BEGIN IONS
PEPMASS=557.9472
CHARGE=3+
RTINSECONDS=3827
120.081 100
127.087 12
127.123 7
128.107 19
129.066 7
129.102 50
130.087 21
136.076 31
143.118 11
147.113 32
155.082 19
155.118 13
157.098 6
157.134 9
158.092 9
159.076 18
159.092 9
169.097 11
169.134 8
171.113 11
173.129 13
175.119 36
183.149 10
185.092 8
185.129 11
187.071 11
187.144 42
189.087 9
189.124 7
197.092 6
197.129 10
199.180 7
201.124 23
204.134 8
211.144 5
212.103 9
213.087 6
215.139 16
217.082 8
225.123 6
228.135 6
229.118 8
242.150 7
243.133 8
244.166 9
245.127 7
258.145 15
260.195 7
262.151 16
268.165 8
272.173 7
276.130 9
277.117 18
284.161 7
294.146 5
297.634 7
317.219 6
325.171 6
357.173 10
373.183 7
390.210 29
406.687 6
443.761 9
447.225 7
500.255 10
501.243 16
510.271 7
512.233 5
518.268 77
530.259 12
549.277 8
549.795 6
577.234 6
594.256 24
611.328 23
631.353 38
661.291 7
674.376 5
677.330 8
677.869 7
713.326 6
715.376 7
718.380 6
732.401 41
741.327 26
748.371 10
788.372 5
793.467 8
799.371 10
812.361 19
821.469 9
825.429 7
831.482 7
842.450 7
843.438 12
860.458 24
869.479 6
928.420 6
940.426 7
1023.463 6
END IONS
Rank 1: [+26.0157]-KYEM[+15.9949]FAQTLQQSR 80%
Observed mass: 1670.820 Da
Annotation: imm F (120.08) | a1 (127.12) | imm Y (136.08) | b1 (155.12) | y1-NH3 (158.09) | y1 (175.12) | internal TL-CO (187.14) | internal TL-H2O (197.13) | internal TL (215.14) | internal LQ (242.15) | y2-NH3 (245.13) | y2 (262.15) | b4 2+ (297.63) | y3-NH3 (373.18) | y3 (390.21) | b6 2+ (406.69) | b3 (447.23) | y4-H2O (500.26) | y4-NH3 (501.24) | b8-H2O 2+ (512.23) | y4 (518.27) | b4-CH4SO (530.26) | b4-NH3 (577.23) | b4 (594.26) | y5 (631.35) | b5-CH4SO (677.33) | y6-NH3 (715.38) | y6 (732.40) | b5 (741.33) | b6-CH4SO (748.37) | b6 (812.36) | y7-H2O (842.45) | y7-NH3 (843.44) | y7 (860.46) | b7 (940.43) | b8-H2O (1023.46)

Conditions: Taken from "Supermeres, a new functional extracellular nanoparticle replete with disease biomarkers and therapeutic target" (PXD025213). The sample was prepared from Homo sapiens. The digesting enzyme was trypsin. Recorded with HCD fragmentation (instrument: Q Exactive Plus).